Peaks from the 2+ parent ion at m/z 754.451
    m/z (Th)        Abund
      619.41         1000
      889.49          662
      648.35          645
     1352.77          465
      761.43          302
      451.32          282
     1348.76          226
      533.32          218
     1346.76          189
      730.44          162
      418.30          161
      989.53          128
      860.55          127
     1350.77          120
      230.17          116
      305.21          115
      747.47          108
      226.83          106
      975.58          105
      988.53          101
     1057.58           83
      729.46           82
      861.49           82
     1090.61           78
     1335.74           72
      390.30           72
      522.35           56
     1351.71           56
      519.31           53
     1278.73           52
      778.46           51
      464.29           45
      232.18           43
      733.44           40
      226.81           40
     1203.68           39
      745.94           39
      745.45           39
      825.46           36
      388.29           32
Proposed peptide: (tmtpro)-LDDIQPAK(tmtpro) (0.99)
Molecular formula: C55[13C]14H116N12[15N]4O20
Calculated mass: 1506.8903 Da
Explained intensity: 69%
Backbone bonds with an ion: 7 of 7
Observed mass: 1506.887 Da
Residues the ladder does not order: none
Explained peaks: 619.41 = y3, 889.49 = b5, 648.35 = b3, 761.43 = b4, 451.32 = y1, 533.32 = b2, 730.44 = y4-NH3, 418.30 = b1, 860.55 = y5, 305.21 = cleaved tag, 747.47 = y4, 975.58 = y6, 1057.58 = b7, 729.46 = y4-H2O, 861.49 = a5, 1090.61 = y7, 390.30 = a1, 522.35 = y2, 733.44 = a4, 745.94 = parent-NH3++, 745.45 = parent-H2O++

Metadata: Digestion of the proteins employed trypsin. The mass spectrometer was Orbitrap Fusion Lumos.